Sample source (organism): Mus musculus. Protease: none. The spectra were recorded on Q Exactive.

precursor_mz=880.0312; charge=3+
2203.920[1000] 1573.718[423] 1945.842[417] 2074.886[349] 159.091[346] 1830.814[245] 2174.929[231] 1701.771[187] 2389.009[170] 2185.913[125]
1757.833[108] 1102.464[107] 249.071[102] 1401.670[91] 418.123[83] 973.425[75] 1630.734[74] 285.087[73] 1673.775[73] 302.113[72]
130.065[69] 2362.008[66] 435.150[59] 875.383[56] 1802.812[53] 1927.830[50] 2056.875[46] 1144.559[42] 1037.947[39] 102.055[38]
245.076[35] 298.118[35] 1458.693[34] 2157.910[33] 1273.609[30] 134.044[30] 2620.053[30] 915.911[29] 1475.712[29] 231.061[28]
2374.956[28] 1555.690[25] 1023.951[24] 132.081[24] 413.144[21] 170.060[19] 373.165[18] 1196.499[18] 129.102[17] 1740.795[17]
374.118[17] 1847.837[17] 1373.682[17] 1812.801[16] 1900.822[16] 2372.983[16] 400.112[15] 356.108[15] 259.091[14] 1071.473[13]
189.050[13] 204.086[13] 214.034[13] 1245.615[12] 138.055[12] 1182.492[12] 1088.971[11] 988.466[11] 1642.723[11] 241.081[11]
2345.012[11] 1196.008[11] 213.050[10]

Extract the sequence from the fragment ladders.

The precursor is at m/z 880.0312, its charge is 3+, and its neutral mass is 2637.072 Da.

The y series is read from the C-terminus and starts from water plus a proton (19.018):
y1 134.044: +115.026 = D
y2 249.071: +115.027 = D
y3 435.150: +186.079 = W
From: last y ion; to: whole peptide (MH+); difference: 2202.93 = a gap, not read here

b-ion series, N-terminus onward, starting at 1.007 (a proton):
b ion 875.383: +874.376 = a gap, not read here
b ion 988.466: +113.083 = L/I
b ion 1144.559: +156.093 = R
b ion 1273.609: +129.050 = E
b ion 1401.670: +128.061 = Q
b ion 1458.693: +57.023 = G
b ion 1573.718: +115.025 = D
b ion 1630.734: +57.016 = G
b ion 1701.771: +71.037 = A
b ion 1830.814: +129.043 = E
b ion 1945.842: +115.028 = D
b ion 2074.886: +129.044 = E
b ion 2203.920: +129.034 = E
Gap from the last b ion to MH+ - H2O: 416.15 = a gap, not read here

Together the steps give <gap 874.376>LREQGDGAEDEEWDD, with each open stretch written as its mass. I and L are not distinguished.

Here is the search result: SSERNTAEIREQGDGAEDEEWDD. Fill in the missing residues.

SSERNTAE weighs 874.378, for the gap of 874.376.
Peptide mass: 2637.070 Da (calculated).

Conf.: firm
Fragment matches: 2203.920 -> b20; 1573.718 -> b14; 1945.842 -> b18; 2074.886 -> b19; 159.091 -> immonium W; 1830.814 -> b17; 1701.771 -> b16; 2185.913 -> b20-H2O; 1102.464 -> b20++; 249.071 -> y2; 1401.670 -> b12; 973.425 -> b18++; 1630.734 -> b15; 1673.775 -> a16; 302.113 -> internal-WD; 435.150 -> y3; 875.383 -> b8; 1802.812 -> a17; 1927.830 -> b18-H2O; 2056.875 -> b19-H2O; 1144.559 -> b10; 1037.947 -> b19++; 102.055 -> immonium E; 245.076 -> internal-ED; 1458.693 -> b13; 1273.609 -> b11; 134.044 -> y1; 915.911 -> b17++; 231.061 -> y2-H2O; 374.118 -> internal-EDE; 1373.682 -> a12; 1812.801 -> b17-H2O; 2372.983 -> b21-NH3; 356.108 -> internal-EDE-H2O; 259.091 -> internal-EE; 1245.615 -> a11; 988.466 -> b9; 241.081 -> internal-EE-H2O